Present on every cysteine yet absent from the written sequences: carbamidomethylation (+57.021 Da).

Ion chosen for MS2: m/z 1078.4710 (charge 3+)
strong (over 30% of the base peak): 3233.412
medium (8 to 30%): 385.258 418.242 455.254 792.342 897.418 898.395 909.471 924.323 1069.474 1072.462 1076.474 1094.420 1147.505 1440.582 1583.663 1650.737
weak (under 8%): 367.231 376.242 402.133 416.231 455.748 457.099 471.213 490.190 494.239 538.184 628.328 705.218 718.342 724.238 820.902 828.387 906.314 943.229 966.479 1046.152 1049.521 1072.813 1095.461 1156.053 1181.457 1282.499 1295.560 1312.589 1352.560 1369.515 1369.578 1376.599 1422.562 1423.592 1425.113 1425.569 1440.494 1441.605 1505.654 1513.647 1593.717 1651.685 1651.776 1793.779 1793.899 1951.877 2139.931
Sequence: SM[Oxidation]GSTDEEAGLSTSAPLSTTM[Oxidation]AS[Phospho]PPSGGEPLR (0.90)
Modifications: oxidation on M2, oxidation on M21 and phosphorylation on S23
Elemental formula: C127H210N35O57PS2
Mass error: +3.8 ppm
Matched intensity: 45%
Fragment ions: 385.26 (y3); 628.33 (y6); 724.24 (b7); 792.34 (y15^2+); 897.42 (y17^2+); 906.31 (b9-H2O); 909.47 (y9); 924.32 (b9); 1049.52 (y11-H3PO4); 1072.46 (precursor-H2O^3+); 1076.47 (y10); 1094.42 (b11); 1147.51 (y11); 1181.46 (b12); 1282.50 (b13); 1369.52 (b14); 1422.56 (b15-H2O); 1440.58 (b15); 1583.66 (y15); 1650.74 (b17); 1793.78 (y17); 1951.88 (y19); 2139.93 (y21)

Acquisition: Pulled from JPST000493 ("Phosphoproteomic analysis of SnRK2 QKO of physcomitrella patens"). The proteins had been digested by trypsin. MS used: TripleTOF 5600.